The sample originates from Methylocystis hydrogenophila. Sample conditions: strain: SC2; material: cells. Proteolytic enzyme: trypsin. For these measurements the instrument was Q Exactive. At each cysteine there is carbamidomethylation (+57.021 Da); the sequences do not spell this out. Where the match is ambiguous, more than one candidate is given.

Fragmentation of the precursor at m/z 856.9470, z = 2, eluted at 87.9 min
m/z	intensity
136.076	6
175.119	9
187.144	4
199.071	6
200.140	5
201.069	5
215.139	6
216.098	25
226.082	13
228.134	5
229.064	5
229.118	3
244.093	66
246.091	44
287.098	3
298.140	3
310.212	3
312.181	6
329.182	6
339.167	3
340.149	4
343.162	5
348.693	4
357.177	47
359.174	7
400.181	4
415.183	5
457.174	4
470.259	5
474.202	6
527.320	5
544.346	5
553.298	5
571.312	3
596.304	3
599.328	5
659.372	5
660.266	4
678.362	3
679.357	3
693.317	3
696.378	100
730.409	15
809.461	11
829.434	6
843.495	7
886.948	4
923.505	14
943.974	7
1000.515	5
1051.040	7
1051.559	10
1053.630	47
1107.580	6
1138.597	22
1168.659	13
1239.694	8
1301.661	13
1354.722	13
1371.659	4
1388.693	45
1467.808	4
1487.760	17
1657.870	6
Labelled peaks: 544.346 y5; 659.372 y6 +D; 730.409 y7 +A; 843.495 y8 +I; 1053.630 y10 +PL; 527.320 y10++; 1168.659 y11 +D; 1239.694 y12 +A; 1354.722 y13 +D; 1467.808 y14 +I; 246.091 b2 +MN; 359.174 b3 +I; 474.202 b4 +D; 660.266 b6 +AD; 229.064 b2-NH3; 457.174 b4-NH3; 343.162 int NID; 357.177 int DQL; 415.183 int IDAD
Proposed sequence: MNIDADPLIADQLGVK
ID confidence: very strong
PTMs: none
Formula: C74H125N19O25S
Matched intensity: 33%
Backbone bonds with an ion: 9 of 15
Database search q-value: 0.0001